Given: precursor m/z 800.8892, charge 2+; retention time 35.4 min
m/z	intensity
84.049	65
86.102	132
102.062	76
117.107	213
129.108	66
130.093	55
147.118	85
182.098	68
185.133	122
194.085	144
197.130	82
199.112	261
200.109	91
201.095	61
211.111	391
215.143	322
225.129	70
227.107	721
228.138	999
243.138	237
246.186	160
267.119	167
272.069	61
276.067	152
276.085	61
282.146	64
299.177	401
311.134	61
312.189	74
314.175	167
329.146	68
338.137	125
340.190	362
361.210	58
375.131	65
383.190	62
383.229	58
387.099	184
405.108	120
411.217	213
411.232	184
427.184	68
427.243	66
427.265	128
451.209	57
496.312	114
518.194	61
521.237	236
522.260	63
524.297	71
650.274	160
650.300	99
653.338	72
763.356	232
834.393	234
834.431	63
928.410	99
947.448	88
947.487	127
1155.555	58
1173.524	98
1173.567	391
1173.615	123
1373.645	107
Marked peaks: 147.118 (y(1)), 211.111 (b(2)-NH3), 228.138 (b(2)), 246.186 (y(2)), 282.146 (b(3)-NH3), 299.177 (b(3)), 311.134 (internal QAE-H2O), 314.175 (internal EIA), 329.146 (internal QAE), 340.190 (internal PEI), 361.210 (y(3)), 375.131 (internal C[Carbamidomethyl]DV), 387.099 (internal EC[Carbamidomethyl]D-H2O), 405.108 (internal EC[Carbamidomethyl]D), 411.217 (internal PEIA), 427.184 (internal AEPE), 518.194 (internal LEC[Carbamidomethyl]D), 521.237 (y(4)), 650.274 (y(5)), 763.356 (y(6)), 834.393 (y(7)), 947.487 (y(8)), 1155.555 (y(10)-H2O), 1173.567 (y(10)), 1373.645 (y(12))
Sequence: VQAEPEIALEC[Carbamidomethyl]DVK
Assignment confidence: near certain, 99%
Other candidates: nothing close
Mods: carbamidomethylation on C11
Elemental formula: C68H113N17O25S
Share of listed intensity explained: 51%
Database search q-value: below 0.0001
Order taken from the database: V1-Q2, P5-E6

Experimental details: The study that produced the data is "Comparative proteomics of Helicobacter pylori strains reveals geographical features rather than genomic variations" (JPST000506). Sample conditions: organism: Helicobacter pylori. Enzymatic digestion was performed using trypsin.